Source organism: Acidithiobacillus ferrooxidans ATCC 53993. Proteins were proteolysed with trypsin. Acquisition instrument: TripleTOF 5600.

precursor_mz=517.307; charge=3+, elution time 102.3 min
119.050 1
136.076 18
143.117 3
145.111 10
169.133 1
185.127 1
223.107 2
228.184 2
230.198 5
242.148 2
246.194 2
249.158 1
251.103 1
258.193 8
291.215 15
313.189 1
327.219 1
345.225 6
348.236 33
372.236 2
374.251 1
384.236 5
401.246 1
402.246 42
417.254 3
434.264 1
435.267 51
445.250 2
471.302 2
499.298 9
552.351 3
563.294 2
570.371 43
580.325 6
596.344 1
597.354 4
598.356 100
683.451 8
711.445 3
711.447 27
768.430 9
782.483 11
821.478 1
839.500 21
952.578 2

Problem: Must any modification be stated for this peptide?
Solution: Reportable modification: yes; an iTRAQ 4-plex tag on the N-terminus and an iTRAQ 4-plex tag on K13.

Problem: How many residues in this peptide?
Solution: Peptide length = 13 residues.

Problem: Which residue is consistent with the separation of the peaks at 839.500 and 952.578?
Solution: The residue matching the gap of 113.078 is leucine or isoleucine (L/I), residue mass 113.084.

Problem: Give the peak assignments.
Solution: 291.215 (y1 +K[+144.1021]); 348.236 (y2 +G); 435.267 (y3 +S); 768.430 (y6 +GIY); 258.193 (b1 +[+144.1021]-L); 345.225 (b2 +S); 402.246 (b3 +G); 499.298 (b4 +P); 711.447 (b6 +VL); 782.483 (b7 +A); 839.500 (b8 +G); 952.578 (b9 +I); 417.254 (y3-H2O); 580.325 (y4-H2O); 821.478 (y7-H2O); 327.219 (b2-H2O); 384.236 (b3-H2O); 230.198 (a1); 374.251 (a3); 471.302 (a4); 683.451 (a6); 185.127 (internal LA); 223.107 (internal YS-CO); 242.148 (internal LAG); 251.103 (internal YS); 136.076 (Imm-Y)

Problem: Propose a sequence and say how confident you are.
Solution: [+144.1021]-LSGPVLAGIYSGK[+144.1021]
Posterior probability: 99%
Alternatives: nothing close

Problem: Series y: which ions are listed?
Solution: y1, y2, y3 and y6.

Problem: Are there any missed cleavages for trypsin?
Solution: Missed sites: 0.

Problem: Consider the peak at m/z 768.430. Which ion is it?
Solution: Ion y6 is the peak at m/z 768.430: the last 6 residues (GIYSGK), charge 1+.

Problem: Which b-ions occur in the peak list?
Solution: b1, b2, b3, b4, b6, b7, b8 and b9.